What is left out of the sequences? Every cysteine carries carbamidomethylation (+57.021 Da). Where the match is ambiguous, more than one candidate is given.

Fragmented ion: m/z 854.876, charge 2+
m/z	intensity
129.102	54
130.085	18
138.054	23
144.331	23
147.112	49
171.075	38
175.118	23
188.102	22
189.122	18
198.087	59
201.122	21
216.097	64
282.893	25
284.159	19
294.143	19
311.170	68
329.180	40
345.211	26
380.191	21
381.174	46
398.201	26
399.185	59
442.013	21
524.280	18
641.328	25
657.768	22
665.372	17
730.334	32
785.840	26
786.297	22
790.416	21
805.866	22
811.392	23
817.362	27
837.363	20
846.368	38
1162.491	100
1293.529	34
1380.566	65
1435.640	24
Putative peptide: QSISMGSSNSHTDSTGL
Reliability: 90%
Lower-ranked matches: nothing close
Modifications: none | Source protein: Polyribonucleotide nucleotidyltransferase 1, mitochondrial (PNPT1, A0A671Y2Y6) | Organism: Sparus aurata | Order not shown by the fragments: Q1-S2, G6-N9, H11-T15, G16-L17
Interpreted peaks: 188.102 -> a2, 189.122 -> y2, 198.087 -> b2-H2O, 201.122 -> internal SI, 216.097 -> b2, 311.170 -> b3-H2O, 329.180 -> b3, 398.201 -> b4-H2O, 399.185 -> b4-NH3, 657.768 -> b13-H2O²⁺, 730.334 -> y7, 817.362 -> y8, 1162.491 -> y12, 1293.529 -> y13, 1380.566 -> y14

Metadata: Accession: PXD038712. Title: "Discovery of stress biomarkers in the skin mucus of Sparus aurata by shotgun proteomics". Species of origin: Sparus aurata. Experimental condition: material: skin mucus; treatment: hypoxia. Proteins were digested with trypsin. Acquisition was done on Q Exactive.